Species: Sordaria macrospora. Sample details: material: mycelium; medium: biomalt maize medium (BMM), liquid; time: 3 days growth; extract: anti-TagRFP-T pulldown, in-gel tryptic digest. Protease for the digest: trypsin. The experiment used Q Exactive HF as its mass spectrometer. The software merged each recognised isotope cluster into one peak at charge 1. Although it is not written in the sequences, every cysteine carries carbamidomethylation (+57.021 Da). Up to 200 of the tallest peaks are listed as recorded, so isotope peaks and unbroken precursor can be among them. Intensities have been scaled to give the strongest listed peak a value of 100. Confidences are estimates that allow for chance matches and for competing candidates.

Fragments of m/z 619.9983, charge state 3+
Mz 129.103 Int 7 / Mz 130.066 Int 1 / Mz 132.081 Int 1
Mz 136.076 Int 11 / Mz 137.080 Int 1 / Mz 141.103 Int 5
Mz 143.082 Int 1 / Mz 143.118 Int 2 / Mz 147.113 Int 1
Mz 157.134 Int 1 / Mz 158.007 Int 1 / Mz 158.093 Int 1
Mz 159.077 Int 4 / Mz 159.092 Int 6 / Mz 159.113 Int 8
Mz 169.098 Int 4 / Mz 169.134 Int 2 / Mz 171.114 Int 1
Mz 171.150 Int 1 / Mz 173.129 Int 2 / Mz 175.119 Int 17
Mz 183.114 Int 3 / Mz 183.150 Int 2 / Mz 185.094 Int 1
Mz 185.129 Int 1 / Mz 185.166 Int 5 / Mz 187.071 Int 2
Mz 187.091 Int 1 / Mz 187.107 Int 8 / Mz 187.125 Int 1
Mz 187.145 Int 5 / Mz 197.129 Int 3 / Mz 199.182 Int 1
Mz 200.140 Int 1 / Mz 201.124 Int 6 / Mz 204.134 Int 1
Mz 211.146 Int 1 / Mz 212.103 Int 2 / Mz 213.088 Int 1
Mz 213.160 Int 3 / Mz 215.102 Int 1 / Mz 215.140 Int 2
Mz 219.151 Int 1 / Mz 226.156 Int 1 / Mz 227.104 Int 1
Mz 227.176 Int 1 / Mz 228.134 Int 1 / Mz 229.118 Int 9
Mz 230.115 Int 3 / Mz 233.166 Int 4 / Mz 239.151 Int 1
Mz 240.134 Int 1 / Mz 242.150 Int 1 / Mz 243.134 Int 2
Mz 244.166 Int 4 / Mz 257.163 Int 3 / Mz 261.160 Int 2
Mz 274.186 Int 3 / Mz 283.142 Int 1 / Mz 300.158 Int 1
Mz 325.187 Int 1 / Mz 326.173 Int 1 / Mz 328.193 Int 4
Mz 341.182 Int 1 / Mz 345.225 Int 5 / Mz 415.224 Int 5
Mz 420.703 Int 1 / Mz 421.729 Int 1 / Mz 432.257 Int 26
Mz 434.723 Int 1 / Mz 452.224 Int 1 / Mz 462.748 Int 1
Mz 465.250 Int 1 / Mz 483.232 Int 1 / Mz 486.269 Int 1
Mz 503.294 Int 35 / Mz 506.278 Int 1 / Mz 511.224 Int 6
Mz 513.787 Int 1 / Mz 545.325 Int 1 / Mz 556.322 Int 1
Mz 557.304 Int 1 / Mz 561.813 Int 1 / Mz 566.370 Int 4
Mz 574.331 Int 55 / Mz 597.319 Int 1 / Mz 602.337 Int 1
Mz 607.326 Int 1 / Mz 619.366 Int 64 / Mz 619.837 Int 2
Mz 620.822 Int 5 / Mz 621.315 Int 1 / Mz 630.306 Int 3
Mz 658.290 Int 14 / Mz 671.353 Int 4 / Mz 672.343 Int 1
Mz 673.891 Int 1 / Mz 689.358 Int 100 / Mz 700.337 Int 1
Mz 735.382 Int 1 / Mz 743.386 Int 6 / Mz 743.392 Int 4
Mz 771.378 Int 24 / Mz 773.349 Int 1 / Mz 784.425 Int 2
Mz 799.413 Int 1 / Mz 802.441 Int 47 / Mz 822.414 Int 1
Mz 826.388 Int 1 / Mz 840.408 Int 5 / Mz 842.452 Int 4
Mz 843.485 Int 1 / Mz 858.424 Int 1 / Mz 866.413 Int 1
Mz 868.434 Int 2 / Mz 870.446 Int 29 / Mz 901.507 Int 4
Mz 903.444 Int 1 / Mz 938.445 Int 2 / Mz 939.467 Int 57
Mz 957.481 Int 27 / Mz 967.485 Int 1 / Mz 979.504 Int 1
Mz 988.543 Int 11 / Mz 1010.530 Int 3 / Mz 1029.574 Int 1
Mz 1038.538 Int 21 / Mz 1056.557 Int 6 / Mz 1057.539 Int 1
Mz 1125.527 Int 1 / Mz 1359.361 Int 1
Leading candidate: ASTNHFLVSVLDAASAVR
Assignment confidence: 99%
Competing matches: n/a
Modified residues: none
Precursor mass error: -0.7 ppm
Backbone bonds with an ion: 14 of 17
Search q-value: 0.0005
Protein match: Uncharacterized protein (SMACR_04508, A0A8S8ZUT6)
Location: 602-619
Order not shown by the fragments: A1-S2, T3-H5
Marked peaks:
* 143.082 = internal AA
* 143.118 = internal AV-28
* 158.093 = y(1)-17
* 159.077 = b(2)
* 159.113 = internal VS-28
* 169.098 = internal VS-18
* 171.114 = internal AV
* 175.119 = y(1)
* 185.166 = internal LV-28
* 187.071 = internal DA
* 187.107 = internal VS
* 201.124 = internal LD-28
* 212.103 = internal AAS-18
* 213.160 = internal LV
* 229.118 = internal LD
* 230.115 = internal AAS
* 233.166 = internal FL-28
* 257.163 = y(2)-17
* 261.160 = internal FL
* 274.186 = y(2)
* 300.158 = internal LDA
* 345.225 = y(3)
* 432.257 = y(4)
* 483.232 = a(5)
* 486.269 = y(5)-17
* 503.294 = y(5)
* 511.224 = b(5)
* 556.322 = y(6)-18
* 557.304 = y(6)-17
* 574.331 = y(6)
* 658.290 = b(6)
* 671.353 = y(7)-18
* 689.358 = y(7)
* 743.386 = a(7)
* 771.378 = b(7)
* 784.425 = y(8)-18
* 802.441 = y(8)
* 842.452 = a(8)
* 870.446 = b(8)
* 901.507 = y(9)
* 939.467 = b(9)-18
* 957.481 = b(9)
* 988.543 = y(10)
* 1038.538 = b(10)-18
* 1056.557 = b(10)